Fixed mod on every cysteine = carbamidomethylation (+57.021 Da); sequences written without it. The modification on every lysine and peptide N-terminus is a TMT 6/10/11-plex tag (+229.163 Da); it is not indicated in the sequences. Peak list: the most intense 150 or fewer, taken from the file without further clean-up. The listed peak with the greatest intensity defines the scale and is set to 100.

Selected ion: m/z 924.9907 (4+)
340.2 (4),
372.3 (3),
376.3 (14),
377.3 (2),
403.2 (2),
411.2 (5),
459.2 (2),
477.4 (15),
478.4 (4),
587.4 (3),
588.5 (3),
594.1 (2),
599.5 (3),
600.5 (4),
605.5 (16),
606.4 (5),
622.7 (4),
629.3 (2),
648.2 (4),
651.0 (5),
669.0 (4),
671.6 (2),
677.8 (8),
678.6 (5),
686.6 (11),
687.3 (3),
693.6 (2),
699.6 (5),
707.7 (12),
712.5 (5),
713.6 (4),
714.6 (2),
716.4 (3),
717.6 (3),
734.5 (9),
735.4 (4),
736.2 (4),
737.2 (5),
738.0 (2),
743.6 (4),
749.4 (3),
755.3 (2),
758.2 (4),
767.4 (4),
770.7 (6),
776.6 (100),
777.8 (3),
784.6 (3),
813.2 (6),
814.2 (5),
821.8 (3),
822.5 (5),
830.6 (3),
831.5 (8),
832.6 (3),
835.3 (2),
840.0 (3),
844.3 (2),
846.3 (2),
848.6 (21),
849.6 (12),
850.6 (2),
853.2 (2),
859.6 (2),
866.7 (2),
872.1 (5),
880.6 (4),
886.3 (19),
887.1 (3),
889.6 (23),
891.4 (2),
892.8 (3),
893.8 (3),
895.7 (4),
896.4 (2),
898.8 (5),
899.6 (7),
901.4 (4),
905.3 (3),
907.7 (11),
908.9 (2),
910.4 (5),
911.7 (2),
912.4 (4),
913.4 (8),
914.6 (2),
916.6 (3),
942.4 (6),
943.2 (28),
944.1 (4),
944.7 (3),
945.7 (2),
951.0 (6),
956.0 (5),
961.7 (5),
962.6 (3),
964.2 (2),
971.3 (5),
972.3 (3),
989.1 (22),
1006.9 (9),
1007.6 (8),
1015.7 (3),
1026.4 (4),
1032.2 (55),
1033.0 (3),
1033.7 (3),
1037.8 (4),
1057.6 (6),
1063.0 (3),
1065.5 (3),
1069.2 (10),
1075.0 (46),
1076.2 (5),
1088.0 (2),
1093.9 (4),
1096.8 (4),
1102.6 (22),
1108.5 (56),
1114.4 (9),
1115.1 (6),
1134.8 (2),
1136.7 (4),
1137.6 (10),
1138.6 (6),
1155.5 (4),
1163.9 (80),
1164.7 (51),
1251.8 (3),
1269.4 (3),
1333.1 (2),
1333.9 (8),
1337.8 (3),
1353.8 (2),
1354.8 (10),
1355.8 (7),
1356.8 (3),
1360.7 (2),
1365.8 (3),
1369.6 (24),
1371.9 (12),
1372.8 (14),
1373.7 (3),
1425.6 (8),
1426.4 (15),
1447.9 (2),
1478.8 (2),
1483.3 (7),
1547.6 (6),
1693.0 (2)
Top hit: HTHVQD[Dehydrated]GEAGGITQQIGATNVPLEAINEQTK, tentative, 55%; else HTHVQDGE[Dehydrated]AGGITQQIGATNVPLEAINEQTK, doubtful, 20%; else HT[Dehydrated]HVQDGEAGGITQQIGATNVPLEAINEQTK, doubtful, 10%
Identified fragments (top candidate):
- b21(2+), 1163.9
- b24(3+), 889.6
- y5, 848.6
- b15(2+), 886.3
- y3, 605.5
- y2, 477.4
- y1, 376.3
- b12(2+), 707.7
- y5 isotope, 849.6
- y10, 1371.9
- y10(2+) or b4-H2O, 686.6
- y15(2+), 907.7
- y10-NH3, 1354.8
- b18(2+), 1006.9
- y4, 734.5
- b20(2+), 1114.4
- y5-NH3, 831.5
- y10-NH3 isotope, 1355.8
- y3 isotope, 606.4
- y6, 961.7
- y4 isotope, 735.4
- y2 isotope, 478.4
- y5-H2O, 830.6
- y6 isotope, 962.6
- y16(2+), 964.2
- y1 isotope, 377.3

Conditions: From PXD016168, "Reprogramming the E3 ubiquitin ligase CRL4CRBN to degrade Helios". Sample: Homo sapiens. Recorded for this sample: run type: fraction series; strain: Jurkat; material: cells; health: T-cell acute lymphoblastic leukemia cell line; time: 4 hours; tmt channels: vehicle (DMSO) x3, ALV1 1 µM, ALV2 1 µM; fraction: 21. The proteins had been digested by trypsin. Setup: Orbitrap Fusion Lumos, CID. Fragments were measured at unit resolution, so match them within 0.5 m/z.